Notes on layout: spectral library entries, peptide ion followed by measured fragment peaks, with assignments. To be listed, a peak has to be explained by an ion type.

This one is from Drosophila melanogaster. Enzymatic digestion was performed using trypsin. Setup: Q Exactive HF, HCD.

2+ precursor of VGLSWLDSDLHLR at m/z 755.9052
110.072 [251] imm. H
129.102 [338] a2
157.098 [60] b2
159.091 [383] imm. W
175.119 [323] y1
201.122 [96] internal-LS
246.124 [135] internal-SW-CO
258.145 [68] internal-GLS
270.181 [119] b3
274.118 [308] internal-SW
288.202 [232] y2
339.200 [107] b4-H2O
357.218 [56] b4
425.262 [219] y3
538.346 [329] y4
638.360 [61] b6-H2O
653.376 [108] y5
740.404 [446] y6
855.437 [828] y7
968.518 [1000] y8
1154.600 [464] y9
1241.634 [380] y10
ID confidence: high, 99%

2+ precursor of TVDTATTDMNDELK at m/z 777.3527
129.102 [81] y1-H2O
130.086 [37] y1-NH3
147.112 [69] y1
173.092 [46] internal-TA
173.128 [1000] a2
183.114 [19] b2-H2O
189.086 [41] internal-DT-CO
199.071 [81] internal-DT-H2O
201.123 [272] b2
217.082 [113] internal-DT
260.196 [63] y2
270.107 [67] internal-DTA-H2O
288.118 [18] internal-DTA
298.138 [55] b3-H2O
316.149 [168] b3
371.229 [22] y3-H2O
389.238 [23] y3
399.185 [47] b4-H2O
417.197 [39] b4
470.222 [54] b5-H2O
472.205 [22] internal-NDEL
488.231 [21] b5
504.266 [50] y4
618.307 [87] y5
749.352 [138] y6
768.349 [21] precursor-H2O++
864.370 [145] y7
965.421 [208] y8
1066.471 [350] y9
1119.497 [18] y10-H2O
1137.508 [212] y10
1238.559 [132] y11
1335.560 [62] y12-H2O
1353.586 [275] y12
ID confidence: high, 99%